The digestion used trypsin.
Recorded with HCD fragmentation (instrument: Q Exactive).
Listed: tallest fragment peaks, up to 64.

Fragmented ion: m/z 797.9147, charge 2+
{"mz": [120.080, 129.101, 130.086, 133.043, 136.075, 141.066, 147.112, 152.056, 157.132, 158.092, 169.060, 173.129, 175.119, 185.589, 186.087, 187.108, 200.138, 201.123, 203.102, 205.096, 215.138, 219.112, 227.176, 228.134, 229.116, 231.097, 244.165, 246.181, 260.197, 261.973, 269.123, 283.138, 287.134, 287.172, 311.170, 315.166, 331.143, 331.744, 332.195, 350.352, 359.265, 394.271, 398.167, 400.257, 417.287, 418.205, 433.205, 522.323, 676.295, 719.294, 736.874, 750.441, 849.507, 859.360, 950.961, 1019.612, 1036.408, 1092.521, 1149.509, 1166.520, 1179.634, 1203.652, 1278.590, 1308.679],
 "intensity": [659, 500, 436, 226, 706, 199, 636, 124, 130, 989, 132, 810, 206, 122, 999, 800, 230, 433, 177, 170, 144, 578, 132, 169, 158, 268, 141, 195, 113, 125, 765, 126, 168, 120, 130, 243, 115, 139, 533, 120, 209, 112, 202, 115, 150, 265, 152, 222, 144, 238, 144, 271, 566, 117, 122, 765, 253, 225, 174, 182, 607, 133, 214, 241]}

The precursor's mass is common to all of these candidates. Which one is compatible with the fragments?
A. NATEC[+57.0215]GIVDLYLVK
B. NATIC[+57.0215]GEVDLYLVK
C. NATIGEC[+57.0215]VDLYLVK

It is A, NATEC[+57.0215]GIVDLYLVK. b and y ions matched: 11 for A, 9 for B and 9 for C.

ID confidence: 0.99
Assignments: 129.10 = y1-H2O | 130.09 = y1-NH3 | 133.04 = imm C(cam) | 136.08 = imm Y | 147.11 = y1 | 158.09 = a2 | 169.06 = b2-NH3 | 186.09 = b2 | 201.12 = internal DL-CO | 203.10 = internal TE-CO | 229.12 = internal DL | 231.10 = internal TE | 246.18 = y2 | 269.12 = b3-H2O | 287.13 = b3 | 331.14 = internal C[+57.0215]GI | 359.27 = y3 | 398.17 = b4-H2O | 522.32 = y4 | 750.44 = y6 | 849.51 = y7 | 1019.61 = y9 | 1179.63 = y10 | 1308.68 = y11